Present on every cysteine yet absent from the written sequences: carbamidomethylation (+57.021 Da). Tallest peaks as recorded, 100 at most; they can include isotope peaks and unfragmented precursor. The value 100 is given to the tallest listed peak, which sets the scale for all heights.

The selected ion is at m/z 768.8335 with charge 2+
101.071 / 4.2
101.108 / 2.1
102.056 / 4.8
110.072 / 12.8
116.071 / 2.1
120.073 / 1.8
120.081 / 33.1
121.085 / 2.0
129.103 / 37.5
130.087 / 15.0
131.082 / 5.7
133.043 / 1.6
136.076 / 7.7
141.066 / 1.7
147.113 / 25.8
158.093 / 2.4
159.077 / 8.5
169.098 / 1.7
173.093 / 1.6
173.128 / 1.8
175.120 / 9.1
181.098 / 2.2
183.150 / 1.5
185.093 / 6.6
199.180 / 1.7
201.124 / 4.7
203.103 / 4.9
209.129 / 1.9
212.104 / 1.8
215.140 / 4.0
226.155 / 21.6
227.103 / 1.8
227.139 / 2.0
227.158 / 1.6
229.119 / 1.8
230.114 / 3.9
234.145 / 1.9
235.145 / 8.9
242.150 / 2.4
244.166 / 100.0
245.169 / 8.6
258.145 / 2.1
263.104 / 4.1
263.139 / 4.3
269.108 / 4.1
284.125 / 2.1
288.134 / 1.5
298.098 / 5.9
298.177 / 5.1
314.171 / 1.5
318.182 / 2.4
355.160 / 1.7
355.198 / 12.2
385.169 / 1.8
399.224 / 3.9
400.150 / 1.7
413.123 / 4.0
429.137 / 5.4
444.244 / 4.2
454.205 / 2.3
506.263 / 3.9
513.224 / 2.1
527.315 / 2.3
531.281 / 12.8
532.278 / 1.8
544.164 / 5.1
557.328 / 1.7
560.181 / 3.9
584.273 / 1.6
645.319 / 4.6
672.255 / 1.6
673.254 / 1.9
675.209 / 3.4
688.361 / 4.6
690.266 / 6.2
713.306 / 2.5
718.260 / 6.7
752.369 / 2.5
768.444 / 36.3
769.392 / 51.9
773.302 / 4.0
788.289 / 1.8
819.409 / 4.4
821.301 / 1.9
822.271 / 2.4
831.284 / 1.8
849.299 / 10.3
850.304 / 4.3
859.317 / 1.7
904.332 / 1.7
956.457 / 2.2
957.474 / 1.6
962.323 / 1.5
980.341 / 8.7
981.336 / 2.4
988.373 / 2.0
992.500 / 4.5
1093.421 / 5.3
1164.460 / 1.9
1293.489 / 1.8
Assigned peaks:
y1 +K: 147.11
y2 +P: 244.17
y4 +AE: 444.24
y5 +I: 557.33
y6 +M: 688.36
y7 +M: 819.41
y8 +H: 956.46
b2 +GT: 159.08
b6: 718.26
b7 +M: 849.30
b8 +M: 980.34
b9 +I: 1093.42
b10 +A: 1164.46
b11 +E: 1293.49
y1-H2O: 129.10
y1-NH3: 130.09
y2-H2O: 226.16
y2-NH3: 227.14
y3-H2O: 355.20
b2-H2O: 141.07
b3-H2O: 288.13
b7-H2O: 831.28
b8-H2O: 962.32
a2: 131.08
a6: 690.27
a7: 821.30
EP internal: 227.10
FD internal: 263.10
HM internal: 269.11
CH internal: 298.10
IAE internal: 314.17
DCH internal: 413.12
CHM internal: 429.14
DCHM internal: 544.16
imm(K): 101.11
imm(E): 102.06
imm(H): 110.07
imm(F): 120.08
imm(C(cam)): 133.04
imm(F)+i: 121.09
y2-H2O+i: 227.16
y2+i: 245.17
b7+i: 850.30
b8+i: 981.34
Candidate peptides:
1. GTFDCHMMIAEPK (99%)
Modifications: only the fixed ones | Molecular formula: C65H101N17O20S3 | Monoisotopic mass: 1535.6571 Da | Error: -3.0 ppm | Intensity explained: 61% | Cleavages seen: 9 of 12 | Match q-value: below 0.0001 | Species: Neurospora crassa | Neutral mass: 1535.652 Da | Order not shown by the fragments: G1-T2, F3-C5

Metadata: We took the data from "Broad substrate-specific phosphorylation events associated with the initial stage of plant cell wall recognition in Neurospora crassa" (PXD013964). The sample comes from Neurospora crassa. Experimental condition: strain: FGSC 2489; genotype: wild type; medium: Vogel's salts, pre-grown on 2% sucrose; treatment: D-galacturonic acid + L-rhamnose; dose: 1 mM each; time: 2 minute. The digestion used trypsin. The measurements were made on Q Exactive.